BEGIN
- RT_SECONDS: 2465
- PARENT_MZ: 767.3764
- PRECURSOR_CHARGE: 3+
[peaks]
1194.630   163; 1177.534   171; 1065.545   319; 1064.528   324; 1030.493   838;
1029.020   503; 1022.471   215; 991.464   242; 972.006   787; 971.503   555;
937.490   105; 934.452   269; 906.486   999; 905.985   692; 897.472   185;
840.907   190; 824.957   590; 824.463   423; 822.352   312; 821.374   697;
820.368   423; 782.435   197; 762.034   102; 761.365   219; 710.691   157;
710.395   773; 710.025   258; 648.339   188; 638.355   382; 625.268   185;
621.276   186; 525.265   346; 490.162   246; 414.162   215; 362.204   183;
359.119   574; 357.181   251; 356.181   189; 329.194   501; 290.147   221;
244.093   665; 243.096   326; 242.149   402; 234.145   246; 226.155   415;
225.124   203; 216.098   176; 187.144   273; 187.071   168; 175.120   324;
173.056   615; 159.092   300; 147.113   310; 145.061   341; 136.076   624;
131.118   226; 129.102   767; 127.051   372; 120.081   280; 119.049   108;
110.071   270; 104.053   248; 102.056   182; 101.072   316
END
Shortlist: {"GDADMYDLPKKEDALLYQSK": 0.99}
Mods: none
Precursor mass error: +1.4 ppm
Source protein: Emerin (EMD, P50402)
Measured neutral mass: 2299.107 Da
Residues whose order the peaks leave open: G1-D2, D7-L8, P9-K10, K11-E12, D13-L15
Peak annotations: 147.113 y1, 234.145 y2, 362.204 y3, 525.265 y4, 638.355 y5, 937.490 y8, 1194.630 y10, 710.395 y12++, 824.463 y14++, 905.985 y15++, 971.503 y16++, 1029.020 y17++, 1064.528 y18++, 710.025 y18+++, 173.056 b2, 244.093 b3, 359.119 b4, 490.162 b5, 129.102 y1-H2O, 897.472 y15-NH3++, 145.061 a2, 216.098 a3, 761.365 p-H2O+++, 101.072 imm(Q), 102.056 imm(E), 104.053 imm(M), 136.076 imm(Y), 906.486 y15++ iso1, 972.006 y16++ iso1

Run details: Origin (species): Homo sapiens. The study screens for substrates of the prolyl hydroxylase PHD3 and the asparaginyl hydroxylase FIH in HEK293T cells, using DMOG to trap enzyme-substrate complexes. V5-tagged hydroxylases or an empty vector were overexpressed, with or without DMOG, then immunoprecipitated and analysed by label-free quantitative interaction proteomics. Sample details: strain: HEK293T; medium: DMEM with 10% fetal calf serum and 2 mM glutamine; method: Q Exactive, HCD, label-free. Peptides were generated by digestion with trypsin. These are HCD spectra.